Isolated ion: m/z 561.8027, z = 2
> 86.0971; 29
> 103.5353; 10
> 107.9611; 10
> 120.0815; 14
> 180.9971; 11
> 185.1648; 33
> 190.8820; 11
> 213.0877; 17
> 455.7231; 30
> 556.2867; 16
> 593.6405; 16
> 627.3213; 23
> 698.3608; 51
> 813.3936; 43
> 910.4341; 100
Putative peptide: LVPDAAFSFR (confidence 0.99)
Formula: C53H79N13O14 | Calculated monoisotopic mass: 1121.5869 Da | Precursor mass error: +3.5 ppm | Explained intensity: 86%
Annotation: 910.4341 y8, 698.3608 y6, 813.3936 y7, 185.1648 a2, 455.7231 y8++, 86.0971 immonium L/I, 627.3213 y5, 213.0877 int. PD, 556.2867 y4, 120.0815 immonium F

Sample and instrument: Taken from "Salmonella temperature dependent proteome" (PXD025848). The sample originates from Salmonella enterica subsp. enterica serovar Typhimurium str. 14028S. Experimental condition: strain: 14028s (NCTC 12023); genotype: wild type; material: whole cell lysate; treatment: growth temperature 20 °C; medium: LB medium. Cleaved with trypsin. Instrument of acquisition: Q Exactive.